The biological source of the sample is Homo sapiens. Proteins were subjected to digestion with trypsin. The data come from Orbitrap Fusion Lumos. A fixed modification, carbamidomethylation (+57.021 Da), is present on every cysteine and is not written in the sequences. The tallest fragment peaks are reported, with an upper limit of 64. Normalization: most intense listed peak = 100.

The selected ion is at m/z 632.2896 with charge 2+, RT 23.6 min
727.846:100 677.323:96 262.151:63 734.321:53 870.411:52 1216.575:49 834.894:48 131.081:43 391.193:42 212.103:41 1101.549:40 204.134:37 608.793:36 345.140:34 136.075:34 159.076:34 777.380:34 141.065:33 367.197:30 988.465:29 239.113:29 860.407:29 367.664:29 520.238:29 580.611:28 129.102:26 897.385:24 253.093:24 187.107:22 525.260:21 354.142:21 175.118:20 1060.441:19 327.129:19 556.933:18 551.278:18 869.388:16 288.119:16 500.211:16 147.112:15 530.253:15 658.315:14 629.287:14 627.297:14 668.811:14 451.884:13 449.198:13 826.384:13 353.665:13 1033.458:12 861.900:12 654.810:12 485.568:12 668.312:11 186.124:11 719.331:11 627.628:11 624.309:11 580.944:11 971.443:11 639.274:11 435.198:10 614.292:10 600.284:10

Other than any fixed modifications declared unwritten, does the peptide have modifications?
Yes. What should be reported: acetylation on the N-terminus.

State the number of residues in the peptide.
Length: 10 residues.

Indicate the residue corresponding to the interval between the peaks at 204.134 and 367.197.
A difference of 163.063 is observed; it matches tyrosine (Y), residue mass 163.063.

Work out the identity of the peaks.
y1 +K at 147.112, y2 +G at 204.134, y3 +Y at 367.197, y8^2 at 525.260, b4 at 500.211, b6 +PH at 734.321, b6^2 at 367.664, b7 +Y at 897.385, b7^2 at 449.198, b8 +Y at 1060.441, y1-H2O at 129.102, y2-H2O at 186.124, y2-NH3 at 187.107, a7 at 869.388, immonium Y at 136.075

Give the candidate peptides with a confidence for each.
(+42.01)-GDERPHYYGK (prob. 0.99)

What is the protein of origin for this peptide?
Choline transporter-like protein 2 (SLC44A2, Q8IWA5), residues 2 to 11.